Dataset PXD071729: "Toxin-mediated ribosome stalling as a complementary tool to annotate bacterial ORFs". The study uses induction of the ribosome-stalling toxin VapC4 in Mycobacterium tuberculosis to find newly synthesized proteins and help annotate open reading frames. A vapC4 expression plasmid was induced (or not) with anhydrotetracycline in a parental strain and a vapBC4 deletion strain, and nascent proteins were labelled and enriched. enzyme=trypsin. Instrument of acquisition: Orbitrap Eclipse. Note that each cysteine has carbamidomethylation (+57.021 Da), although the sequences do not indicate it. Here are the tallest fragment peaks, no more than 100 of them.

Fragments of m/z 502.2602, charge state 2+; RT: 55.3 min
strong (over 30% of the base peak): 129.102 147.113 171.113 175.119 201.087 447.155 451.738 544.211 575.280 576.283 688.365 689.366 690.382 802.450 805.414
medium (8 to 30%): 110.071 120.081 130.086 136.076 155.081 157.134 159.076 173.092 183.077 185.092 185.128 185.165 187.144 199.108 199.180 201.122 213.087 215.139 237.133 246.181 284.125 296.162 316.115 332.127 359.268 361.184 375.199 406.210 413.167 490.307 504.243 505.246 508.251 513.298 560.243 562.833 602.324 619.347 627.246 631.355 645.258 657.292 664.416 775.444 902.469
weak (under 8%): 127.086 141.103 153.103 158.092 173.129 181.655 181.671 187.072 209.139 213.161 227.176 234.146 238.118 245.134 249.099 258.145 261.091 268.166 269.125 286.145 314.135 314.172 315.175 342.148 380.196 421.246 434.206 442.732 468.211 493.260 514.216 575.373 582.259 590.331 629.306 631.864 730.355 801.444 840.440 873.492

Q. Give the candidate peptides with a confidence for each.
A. TPDAEMIVK
Chance of being right: 99%

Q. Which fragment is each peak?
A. 129.102 -> y_1-H2O, 130.086 -> y_1-NH3, 147.113 -> y_1, 171.113 -> a_2, 199.108 -> b_2, 246.181 -> y_2, 284.125 -> internal PDA, 286.145 -> a_3, 314.135 -> b_3, 316.115 -> internal DAE, 332.127 -> internal AEM, 359.268 -> y_3, 413.167 -> internal PDAE, 442.732 -> y_8-H2O++, 447.155 -> internal DAEM, 451.738 -> y_8++, 490.307 -> y_4, 493.260 -> prec-H2O++, 514.216 -> b_5, 544.211 -> internal PDAEM, 602.324 -> y_5-NH3, 619.347 -> y_5, 627.246 -> b_6-H2O, 645.258 -> b_6, 657.292 -> internal PDAEMI, 690.382 -> y_6, 805.414 -> y_7, 902.469 -> y_8
Probably mixed in: EALLAEAER (2+), giving 175.119 -> y_1, 201.087 -> b_2, 314.172 -> b_3, 375.199 -> y_3, 504.243 -> y_4, 575.280 -> y_5, 688.365 -> y_6, 801.444 -> y_7